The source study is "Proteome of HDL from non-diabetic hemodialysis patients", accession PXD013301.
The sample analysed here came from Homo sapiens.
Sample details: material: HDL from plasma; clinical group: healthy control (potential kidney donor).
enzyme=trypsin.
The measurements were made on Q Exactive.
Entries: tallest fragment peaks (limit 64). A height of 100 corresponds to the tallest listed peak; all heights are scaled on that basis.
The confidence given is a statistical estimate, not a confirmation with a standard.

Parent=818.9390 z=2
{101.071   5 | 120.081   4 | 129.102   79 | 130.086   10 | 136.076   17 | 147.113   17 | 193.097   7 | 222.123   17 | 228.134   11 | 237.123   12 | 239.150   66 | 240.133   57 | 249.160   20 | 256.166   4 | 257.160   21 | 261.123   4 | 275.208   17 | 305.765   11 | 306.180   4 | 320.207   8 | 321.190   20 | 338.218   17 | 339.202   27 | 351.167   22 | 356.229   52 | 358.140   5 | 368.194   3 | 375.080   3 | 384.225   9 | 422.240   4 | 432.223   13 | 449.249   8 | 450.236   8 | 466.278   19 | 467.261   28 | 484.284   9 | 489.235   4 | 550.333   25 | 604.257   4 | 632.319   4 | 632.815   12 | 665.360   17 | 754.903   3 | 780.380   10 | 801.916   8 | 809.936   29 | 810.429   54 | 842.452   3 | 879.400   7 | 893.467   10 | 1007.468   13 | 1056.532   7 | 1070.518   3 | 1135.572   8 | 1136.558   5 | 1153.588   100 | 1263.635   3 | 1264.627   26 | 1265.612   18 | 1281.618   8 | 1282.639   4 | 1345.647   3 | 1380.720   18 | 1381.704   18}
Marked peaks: y1 +K = 147.113, y2 +K = 275.208, y4 +FQ = 550.333, y5 +D = 665.360, y6 +D = 780.380, y7 +L = 893.467, y8 +Y = 1056.532, y9 +P = 1153.588, y11 +VQ = 1380.720, y12²⁺ +K = 754.903, b2 +[Carbamidomethyl]-AK = 257.160, b3 +V = 356.229, b4 +Q = 484.284, y1-H2O = 129.102, y1-NH3 = 130.086, y9-H2O = 1135.572, y9-NH3 = 1136.558, y10-H2O = 1263.635, y10-NH3 = 1264.627, y10-H2O²⁺ = 632.319, y10-NH3²⁺ = 632.815, b2-H2O = 239.150, b2-NH3 = 240.133, b3-H2O = 338.218, b3-NH3 = 339.202, b4-H2O = 466.278, b4-NH3 = 467.261, b9-NH3 = 1070.518, b11-NH3 = 1345.647, a1 = 101.071, parent-H2O²⁺ = 809.936, parent-NH3²⁺ = 810.429, internal-VQ = 228.134, internal-PY = 261.123, internal-PYLD = 489.235, internal-PYLDD = 604.257, F immonium = 120.081, Y immonium = 136.076
Call: [Carbamidomethyl]-AKVQPYLDDFQKK (fair, 70%); alternatively AK[Carbamidomethyl]VQPYLDDFQKK (speculative, 15%)
Species: Homo sapiens | Measured neutral mass: 1635.863 Da